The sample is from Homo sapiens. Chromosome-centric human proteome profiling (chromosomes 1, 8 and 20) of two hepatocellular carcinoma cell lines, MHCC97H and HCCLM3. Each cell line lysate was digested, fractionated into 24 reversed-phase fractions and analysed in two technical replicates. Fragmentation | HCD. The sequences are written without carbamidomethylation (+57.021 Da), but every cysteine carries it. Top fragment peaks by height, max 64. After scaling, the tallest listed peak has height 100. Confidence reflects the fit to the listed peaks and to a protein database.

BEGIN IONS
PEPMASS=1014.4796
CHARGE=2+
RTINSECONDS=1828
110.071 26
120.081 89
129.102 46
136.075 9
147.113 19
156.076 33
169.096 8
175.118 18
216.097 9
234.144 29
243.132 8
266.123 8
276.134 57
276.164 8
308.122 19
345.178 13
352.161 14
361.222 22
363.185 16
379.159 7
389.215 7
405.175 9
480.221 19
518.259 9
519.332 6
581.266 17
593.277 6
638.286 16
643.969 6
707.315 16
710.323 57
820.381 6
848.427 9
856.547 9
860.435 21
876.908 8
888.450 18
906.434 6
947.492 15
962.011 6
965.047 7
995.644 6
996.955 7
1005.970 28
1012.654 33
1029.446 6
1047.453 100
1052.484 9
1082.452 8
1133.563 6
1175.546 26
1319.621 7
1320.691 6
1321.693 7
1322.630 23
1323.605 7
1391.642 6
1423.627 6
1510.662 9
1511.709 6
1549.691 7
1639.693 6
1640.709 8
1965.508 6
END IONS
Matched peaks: 120.08 imm. F, 129.10 y(1)-H2O+, 147.11 y(1)+, 216.10 internal NT, 234.14 y(2)+, 243.13 internal IE, 276.13 b(3)+, 345.18 y(3)-H2O+, 361.22 a(4)+, 363.19 y(3)+, 389.22 b(4)+, 518.26 b(5)+, 593.28 y(5)+, 707.32 y(6)+, 820.38 y(14)++, 876.91 y(15)++, 1005.97 prec-NH3++, 1029.45 y(9)-H2O+, 1047.45 y(9)+, 1175.55 y(10)+, 1322.63 y(11)+
Top hit: AGFIESTFKPNENTEESK
Match confidence: very strong, 99%
Also possible: none
Modified residues: none | Mass error: -1.8 ppm | Explained intensity: 51% | Bond coverage: 11 of 17 | Protein match: Eukaryotic translation initiation factor 2-alpha kinase 3 (EIF2AK3, Q9NZJ5) | Location: 276-293 | Order taken from the database: A1-F3, S6-T7, P10-E12, T14-E15